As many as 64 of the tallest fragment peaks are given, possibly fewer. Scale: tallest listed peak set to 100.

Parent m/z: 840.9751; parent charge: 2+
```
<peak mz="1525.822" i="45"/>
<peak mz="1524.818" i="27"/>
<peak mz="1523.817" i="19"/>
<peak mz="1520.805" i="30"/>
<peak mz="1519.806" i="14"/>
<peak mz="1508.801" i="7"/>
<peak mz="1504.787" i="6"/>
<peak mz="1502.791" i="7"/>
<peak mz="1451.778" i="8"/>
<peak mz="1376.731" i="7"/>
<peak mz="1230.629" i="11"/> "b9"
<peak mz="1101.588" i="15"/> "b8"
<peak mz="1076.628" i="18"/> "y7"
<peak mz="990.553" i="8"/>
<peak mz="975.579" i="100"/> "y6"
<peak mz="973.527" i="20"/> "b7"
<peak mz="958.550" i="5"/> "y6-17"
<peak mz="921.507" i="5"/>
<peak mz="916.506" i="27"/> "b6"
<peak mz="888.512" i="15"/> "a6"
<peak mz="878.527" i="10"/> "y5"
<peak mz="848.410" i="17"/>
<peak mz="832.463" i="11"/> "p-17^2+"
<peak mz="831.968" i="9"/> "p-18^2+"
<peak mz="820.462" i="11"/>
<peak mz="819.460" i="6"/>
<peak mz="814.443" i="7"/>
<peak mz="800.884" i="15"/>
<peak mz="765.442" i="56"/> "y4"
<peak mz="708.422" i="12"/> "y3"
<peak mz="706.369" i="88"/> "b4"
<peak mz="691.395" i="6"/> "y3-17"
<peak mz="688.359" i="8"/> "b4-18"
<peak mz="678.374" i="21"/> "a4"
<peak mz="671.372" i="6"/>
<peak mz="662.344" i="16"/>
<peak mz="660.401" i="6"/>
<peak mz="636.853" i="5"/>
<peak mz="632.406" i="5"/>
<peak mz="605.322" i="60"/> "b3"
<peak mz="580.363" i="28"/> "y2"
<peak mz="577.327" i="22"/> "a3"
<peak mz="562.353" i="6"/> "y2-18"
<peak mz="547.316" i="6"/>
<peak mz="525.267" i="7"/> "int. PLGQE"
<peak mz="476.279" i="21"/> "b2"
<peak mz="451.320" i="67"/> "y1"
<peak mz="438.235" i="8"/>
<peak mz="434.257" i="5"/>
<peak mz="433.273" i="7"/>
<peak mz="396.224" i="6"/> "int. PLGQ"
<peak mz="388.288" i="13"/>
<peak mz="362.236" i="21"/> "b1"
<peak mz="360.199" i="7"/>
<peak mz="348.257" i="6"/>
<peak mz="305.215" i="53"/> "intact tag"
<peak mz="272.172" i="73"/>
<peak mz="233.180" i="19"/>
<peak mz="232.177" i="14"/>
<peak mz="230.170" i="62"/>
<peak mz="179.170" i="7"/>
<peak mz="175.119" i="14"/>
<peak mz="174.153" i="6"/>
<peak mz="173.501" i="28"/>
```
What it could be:
  [TMTpro]-GNETPLGQEK[TMTpro] (0.99)
Formula: C60[13C]14H123N15[15N]4O24; Calculated monoisotopic mass: 1679.9339 Da; Error: +1.0 ppm; Observed mass: 1679.936 Da; Order not fixed by the main ion series: none

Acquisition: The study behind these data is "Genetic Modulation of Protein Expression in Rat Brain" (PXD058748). The origin of the sample is Rattus norvegicus. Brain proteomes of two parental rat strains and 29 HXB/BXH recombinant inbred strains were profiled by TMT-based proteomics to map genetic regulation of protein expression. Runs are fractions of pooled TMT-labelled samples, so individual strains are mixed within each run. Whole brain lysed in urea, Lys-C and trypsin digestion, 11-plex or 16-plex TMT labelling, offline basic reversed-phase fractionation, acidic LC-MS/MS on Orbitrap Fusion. Recorded for this sample: material: whole brain. Protease for the digest: trypsin. Tandem mass spectra were obtained on Orbitrap Fusion by means of HCD fragmentation.